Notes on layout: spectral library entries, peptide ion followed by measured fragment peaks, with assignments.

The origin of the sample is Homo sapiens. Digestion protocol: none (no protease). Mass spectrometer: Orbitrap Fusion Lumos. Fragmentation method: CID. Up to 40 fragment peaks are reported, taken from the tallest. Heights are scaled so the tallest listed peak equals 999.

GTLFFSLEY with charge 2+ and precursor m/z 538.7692
151.084 377,
178.255 374,
178.265 313,
182.081 112 (y(1)),
184.073 714,
281.051 109,
283.048 130,
299.060 48,
301.059 141,
301.104 110,
335.152 46,
405.251 47,
419.228 261 (b(4)),
424.207 51 (y(3)),
444.310 114,
479.224 75,
481.240 46,
483.205 95,
502.371 49,
503.229 54,
505.105 388,
509.969 104,
511.240 999 (y(4)),
516.771 98,
520.061 179,
520.186 128,
520.228 124,
520.331 50,
521.139 508,
521.198 103,
521.234 364,
521.322 250,
548.285 105 (b(5)-H2O),
564.027 53,
566.297 846 (b(5)),
611.372 52,
653.331 94 (b(6)),
658.308 426 (y(5)),
766.413 100 (b(7)),
895.455 201 (b(8))
Match probability: 0.99